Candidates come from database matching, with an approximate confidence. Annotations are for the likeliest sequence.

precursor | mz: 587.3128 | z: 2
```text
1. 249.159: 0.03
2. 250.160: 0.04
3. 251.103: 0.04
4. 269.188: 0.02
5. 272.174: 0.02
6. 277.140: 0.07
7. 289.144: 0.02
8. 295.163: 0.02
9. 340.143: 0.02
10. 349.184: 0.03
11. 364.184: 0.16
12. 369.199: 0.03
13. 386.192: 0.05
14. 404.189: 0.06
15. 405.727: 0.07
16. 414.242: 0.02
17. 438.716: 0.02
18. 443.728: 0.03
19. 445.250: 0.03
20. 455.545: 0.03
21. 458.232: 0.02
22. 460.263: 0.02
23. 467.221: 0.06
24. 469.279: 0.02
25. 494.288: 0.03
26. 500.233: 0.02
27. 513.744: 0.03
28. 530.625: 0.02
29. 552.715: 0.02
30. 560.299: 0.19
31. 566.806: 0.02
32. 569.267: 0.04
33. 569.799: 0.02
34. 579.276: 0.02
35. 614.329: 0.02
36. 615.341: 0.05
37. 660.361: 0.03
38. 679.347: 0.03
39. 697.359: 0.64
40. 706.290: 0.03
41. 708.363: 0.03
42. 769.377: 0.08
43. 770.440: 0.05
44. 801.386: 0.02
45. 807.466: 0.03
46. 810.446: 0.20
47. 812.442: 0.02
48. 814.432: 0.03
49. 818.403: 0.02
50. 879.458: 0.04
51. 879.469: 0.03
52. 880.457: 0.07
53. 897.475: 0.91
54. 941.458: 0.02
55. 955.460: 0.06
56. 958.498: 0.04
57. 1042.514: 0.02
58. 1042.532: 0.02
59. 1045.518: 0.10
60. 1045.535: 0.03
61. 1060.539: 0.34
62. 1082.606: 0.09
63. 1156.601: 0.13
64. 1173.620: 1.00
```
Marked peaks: p = 1173.620 | y7 = 897.475 | y5 = 697.359 | y8 = 1060.539 | y6 = 810.446 | y4 = 560.299 | b3 = 364.184 | y7-NH3 = 880.457 | y6^2 = 405.727 | y3 = 404.189 | b6 = 770.440 | y7-H2O = 879.458 | internal-YS = 251.103 | y5^2 = 349.184 | internal-SIHR = 494.288 | a2 = 249.159 | y8-H2O = 1042.532 | b5 = 614.329
Proposed sequence: LYSIHRPC(cam)K (very high, 99%)
Mods: carbamidomethylation on C8
Elemental formula: C52H84N16O13S
Precursor mass error: -1.2 ppm
Matched intensity: 71%
Bonds covered: 6 of 8
From protein: Microfibrillar-associated protein 2 (MFAP2, P55001)
Protein positions: 107-115
Taxon: Homo sapiens
Neutral mass: 1172.611 Da

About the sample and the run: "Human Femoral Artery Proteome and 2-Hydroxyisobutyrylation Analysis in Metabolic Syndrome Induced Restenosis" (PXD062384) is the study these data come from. The sample was prepared from Homo sapiens. For digestion, trypsin was used. Data acquired on timsTOF Pro. Processing: isotope clusters collapsed and converted to charge 1; other peaks left as measured.